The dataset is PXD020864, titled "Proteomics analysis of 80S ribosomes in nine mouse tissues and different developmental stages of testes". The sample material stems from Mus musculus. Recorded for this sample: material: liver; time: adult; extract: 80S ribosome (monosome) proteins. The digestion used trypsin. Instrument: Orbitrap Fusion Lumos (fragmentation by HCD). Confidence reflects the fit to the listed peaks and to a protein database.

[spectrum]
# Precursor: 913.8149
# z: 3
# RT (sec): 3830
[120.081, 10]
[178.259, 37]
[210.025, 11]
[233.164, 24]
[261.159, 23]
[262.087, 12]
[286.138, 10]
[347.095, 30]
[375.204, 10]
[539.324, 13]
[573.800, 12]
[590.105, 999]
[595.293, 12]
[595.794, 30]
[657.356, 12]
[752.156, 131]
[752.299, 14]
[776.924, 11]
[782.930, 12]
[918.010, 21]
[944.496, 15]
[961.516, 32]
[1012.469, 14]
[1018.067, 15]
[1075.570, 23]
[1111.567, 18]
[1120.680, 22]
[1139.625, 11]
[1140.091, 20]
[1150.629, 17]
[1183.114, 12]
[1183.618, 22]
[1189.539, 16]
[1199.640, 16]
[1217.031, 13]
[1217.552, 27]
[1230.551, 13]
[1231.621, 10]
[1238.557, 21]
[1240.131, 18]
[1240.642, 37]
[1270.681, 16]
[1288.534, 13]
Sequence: IFNSGADLSGITEENAPLKLSQAVHK
Estimated probability: 90%
Mods: none
Monoisotopic mass: 2738.4239 Da
Explained intensity: 16%
Protein match: Alpha-1-antitrypsin 1-5 (Serpina1e, Q00898)
Location: 329-354
Observed mass: 2738.423 Da
Fragment annotation: imm(F) 120.081 | a2 233.164 | b2 261.159 | b3 375.204 | y17 2+ 918.010 | y18 2+ 961.516 | y19 2+ 1018.067 | y20 2+ 1075.570 | y10 1120.680 | y22 2+ 1139.625 | y23 2+ 1183.114 | y23 2+ M+1 1183.618 | y24-NH3 2+ 1231.621 | y24 2+ 1240.131 | y24 2+ M+1 1240.642